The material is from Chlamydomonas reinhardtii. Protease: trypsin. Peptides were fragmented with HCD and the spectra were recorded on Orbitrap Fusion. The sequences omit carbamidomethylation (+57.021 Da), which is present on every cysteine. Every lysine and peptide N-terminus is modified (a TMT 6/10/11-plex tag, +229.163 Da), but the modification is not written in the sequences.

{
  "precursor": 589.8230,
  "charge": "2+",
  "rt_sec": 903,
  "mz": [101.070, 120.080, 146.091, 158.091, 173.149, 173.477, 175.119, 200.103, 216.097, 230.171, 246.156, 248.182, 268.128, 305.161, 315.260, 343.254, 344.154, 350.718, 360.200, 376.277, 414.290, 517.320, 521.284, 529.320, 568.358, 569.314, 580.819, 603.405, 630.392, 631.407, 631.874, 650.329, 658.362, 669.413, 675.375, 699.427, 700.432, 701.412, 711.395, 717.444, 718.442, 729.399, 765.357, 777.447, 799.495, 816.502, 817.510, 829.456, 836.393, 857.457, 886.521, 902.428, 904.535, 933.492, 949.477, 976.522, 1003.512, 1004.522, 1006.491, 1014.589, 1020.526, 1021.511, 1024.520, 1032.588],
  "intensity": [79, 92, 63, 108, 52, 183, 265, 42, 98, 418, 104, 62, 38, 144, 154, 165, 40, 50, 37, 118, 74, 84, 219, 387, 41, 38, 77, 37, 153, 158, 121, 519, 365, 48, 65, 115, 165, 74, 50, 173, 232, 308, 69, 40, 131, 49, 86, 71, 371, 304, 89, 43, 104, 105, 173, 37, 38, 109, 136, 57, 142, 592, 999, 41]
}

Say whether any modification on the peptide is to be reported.
No.

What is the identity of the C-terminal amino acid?
The residue is arginine (R).

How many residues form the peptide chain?
Residue count: 8.

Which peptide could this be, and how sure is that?
  IADEAQFR (99%)

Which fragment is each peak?
101.07 → imm(Q)
120.08 → imm(F)
158.09 → y1-17
175.12 → y1
230.17 → cleaved tag
305.16 → y2-17
315.26 → a1
343.25 → b1
414.29 → b2
521.28 → y4
529.32 → b3
580.82 → p-18^2
650.33 → y5
658.36 → b4
711.40 → b5-18
729.40 → b5
765.36 → y6
836.39 → y7
857.46 → b6
1004.52 → b7

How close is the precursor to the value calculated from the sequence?
Referenced to the computed m/z of 589.8220, the error is +1.7 ppm.

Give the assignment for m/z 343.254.
m/z 343.254 = b1; the first residue (I), charge 1+.